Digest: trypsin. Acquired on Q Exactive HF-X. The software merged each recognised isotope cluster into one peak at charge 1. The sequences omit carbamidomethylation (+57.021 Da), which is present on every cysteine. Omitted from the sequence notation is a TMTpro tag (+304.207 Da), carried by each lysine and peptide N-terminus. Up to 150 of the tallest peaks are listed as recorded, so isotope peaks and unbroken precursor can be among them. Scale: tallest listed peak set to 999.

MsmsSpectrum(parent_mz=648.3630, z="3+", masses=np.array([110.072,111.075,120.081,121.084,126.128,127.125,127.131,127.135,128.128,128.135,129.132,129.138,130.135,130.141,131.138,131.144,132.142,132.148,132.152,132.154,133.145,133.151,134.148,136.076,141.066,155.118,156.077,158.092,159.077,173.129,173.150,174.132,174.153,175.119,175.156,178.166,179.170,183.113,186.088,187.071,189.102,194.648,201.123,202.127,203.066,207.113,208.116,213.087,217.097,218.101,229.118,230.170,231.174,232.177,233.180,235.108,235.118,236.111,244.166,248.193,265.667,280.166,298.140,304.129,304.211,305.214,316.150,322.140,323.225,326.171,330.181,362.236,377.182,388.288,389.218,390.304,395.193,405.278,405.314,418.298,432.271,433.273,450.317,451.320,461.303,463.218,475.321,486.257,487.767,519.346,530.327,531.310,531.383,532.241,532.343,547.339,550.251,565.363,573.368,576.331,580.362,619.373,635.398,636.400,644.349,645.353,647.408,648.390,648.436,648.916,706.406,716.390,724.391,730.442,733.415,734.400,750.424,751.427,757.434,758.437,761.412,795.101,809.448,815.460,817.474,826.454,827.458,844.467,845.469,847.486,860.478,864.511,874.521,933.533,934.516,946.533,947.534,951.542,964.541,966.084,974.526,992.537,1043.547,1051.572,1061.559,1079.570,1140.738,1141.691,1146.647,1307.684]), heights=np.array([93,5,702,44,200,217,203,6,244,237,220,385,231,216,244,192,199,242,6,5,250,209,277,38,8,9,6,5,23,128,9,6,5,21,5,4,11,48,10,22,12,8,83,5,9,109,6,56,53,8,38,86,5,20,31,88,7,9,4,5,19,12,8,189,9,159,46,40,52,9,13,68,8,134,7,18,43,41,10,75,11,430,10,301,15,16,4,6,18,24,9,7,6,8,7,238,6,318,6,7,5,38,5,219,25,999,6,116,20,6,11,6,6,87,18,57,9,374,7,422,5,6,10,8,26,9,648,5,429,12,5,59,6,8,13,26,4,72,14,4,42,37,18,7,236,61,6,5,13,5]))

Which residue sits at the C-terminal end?
K = lysine.

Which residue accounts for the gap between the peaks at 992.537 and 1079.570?
The residue matching the gap of 87.033 is serine (S), residue mass 87.032.

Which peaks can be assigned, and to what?
451.32: y1
565.36: y2
636.40: y3
751.43: y4
864.51: y5
951.54: y6
362.24: b1
433.27: b2
530.33: b3
645.35: b4
758.44: b5
845.47: b6
992.54: b7
1079.57: b8
1307.68: b10
619.37: y3-NH3
733.42: y4-H2O
734.40: y4-NH3
847.49: y5-NH3
933.53: y6-H2O
934.52: y6-NH3
827.46: b6-H2O
974.53: b7-H2O
1061.56: b8-H2O
405.28: a2
730.44: a5
817.47: a6
964.54: a7
1051.57: a8
158.09: int(AN-CO)
159.08: int(DA-CO)
173.13: int(IS-CO)
183.11: int(IS-H2O)
186.09: int(AN)
187.07: int(DA)
201.12: int(IS)
207.11: int(SF-CO)
213.09: int(PD)
217.10: int(SF-H2O)
229.12: int(DI)
235.11: int(SF)
298.14: int(DIS-H2O)
304.13: int(SFS-H2O)
316.15: int(DIS)
322.14: int(SFS)
326.17: int(PDI)
463.22: int(DISF)
120.08: immonium F
305.21: whole tag
126.13: tag reporter
127.13: tag reporter
127.13: tag reporter
127.14: tag reporter
128.13: tag reporter
128.14: tag reporter
129.13: tag reporter
129.14: tag reporter
130.14: tag reporter
130.14: tag reporter
131.14: tag reporter
131.14: tag reporter
132.14: tag reporter
132.15: tag reporter
132.15: tag reporter
132.15: tag reporter
133.15: tag reporter
133.15: tag reporter
134.15: tag reporter
121.08: immonium F 13C
174.13: int(IS-CO) 13C
202.13: int(IS) 13C
208.12: int(SF-CO) 13C
218.10: int(SF-H2O) 13C
236.11: int(SF) 13C

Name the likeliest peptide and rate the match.
GAPDISFSIDANK
Assignment confidence: 99%
Alternative assignments: none found

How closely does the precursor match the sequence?
Compared with the calculated m/z (648.3625), the error amounts to +0.8 ppm.